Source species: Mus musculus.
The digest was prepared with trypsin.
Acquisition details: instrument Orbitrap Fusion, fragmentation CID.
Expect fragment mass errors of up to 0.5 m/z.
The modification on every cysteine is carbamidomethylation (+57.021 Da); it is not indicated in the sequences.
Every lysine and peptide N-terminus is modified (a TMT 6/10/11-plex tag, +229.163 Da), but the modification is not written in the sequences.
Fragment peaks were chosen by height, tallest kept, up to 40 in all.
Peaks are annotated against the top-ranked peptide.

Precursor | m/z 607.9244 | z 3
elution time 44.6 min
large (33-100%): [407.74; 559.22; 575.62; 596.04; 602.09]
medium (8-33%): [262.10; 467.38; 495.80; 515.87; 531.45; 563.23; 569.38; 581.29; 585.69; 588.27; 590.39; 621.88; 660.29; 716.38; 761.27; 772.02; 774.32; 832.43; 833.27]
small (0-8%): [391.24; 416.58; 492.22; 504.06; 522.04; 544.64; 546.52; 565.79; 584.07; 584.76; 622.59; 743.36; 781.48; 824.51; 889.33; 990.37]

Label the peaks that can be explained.
262.10 is y2 +SR, 391.24 is y3 +E, 492.22 is y4 +T, 774.32 is y6 +S(ph)D, 889.33 is y7 +D, 990.37 is y8 +T, 495.80 is y8²⁺, 660.29 is b4, 761.27 is b5 +T, 832.43 is b6 +A, 467.38 is b7²⁺ +T, 716.38 is b11²⁺, 824.51 is b13²⁺ +ES, 743.36 is b5-H2O, 515.87 is b8-H2O²⁺, 559.22 is b9-H3PO4²⁺, 772.02 is b12-H2O²⁺, 531.45 is y9²⁺ or b3, 575.62 is p-H3PO4³⁺, 602.09 is p-H2O³⁺

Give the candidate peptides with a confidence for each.
SDVETATDS(ph)DTESR
Certainty: 95%
Runners-up: none in contention

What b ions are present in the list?
b4, b5, b6, b7, b11 and b13.